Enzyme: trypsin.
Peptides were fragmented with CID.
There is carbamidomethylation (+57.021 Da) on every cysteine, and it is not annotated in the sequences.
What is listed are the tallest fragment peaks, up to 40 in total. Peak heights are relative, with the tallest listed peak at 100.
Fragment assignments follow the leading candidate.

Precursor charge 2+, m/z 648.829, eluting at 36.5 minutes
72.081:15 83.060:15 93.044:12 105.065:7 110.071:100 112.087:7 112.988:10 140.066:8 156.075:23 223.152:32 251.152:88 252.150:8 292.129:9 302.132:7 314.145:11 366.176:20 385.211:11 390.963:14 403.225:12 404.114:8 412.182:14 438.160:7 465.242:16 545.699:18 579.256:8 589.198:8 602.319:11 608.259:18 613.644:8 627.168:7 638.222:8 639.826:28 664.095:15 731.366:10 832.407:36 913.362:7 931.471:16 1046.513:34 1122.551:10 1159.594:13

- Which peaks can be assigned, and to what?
  y3 (403.23), y5 (602.32), y6 (731.37), y7 (832.41), y8 (931.47), y9 (1046.51), y10 (1159.59), b2 (251.15), b3 (366.18), b4 (465.24), b10 (1122.55), a2 (223.15), prec-H2O(2+) (639.83), int TEA (302.13), immonium V (72.08), immonium H (110.07), immonium R-NH3 (112.09)

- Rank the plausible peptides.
  HLDVTEAQIDR
Confidence: 0.99
Other candidates: n/a

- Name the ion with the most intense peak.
  It is immonium H at m/z 110.071: the immonium ion of histidine.

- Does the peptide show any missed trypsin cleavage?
  None were missed.

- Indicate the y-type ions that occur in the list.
  y3, y5, y6, y7, y8, y9 and y10.

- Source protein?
  NH(3)-dependent NAD(+) synthetase (nadE, I3R5Z8), residues 243 to 253.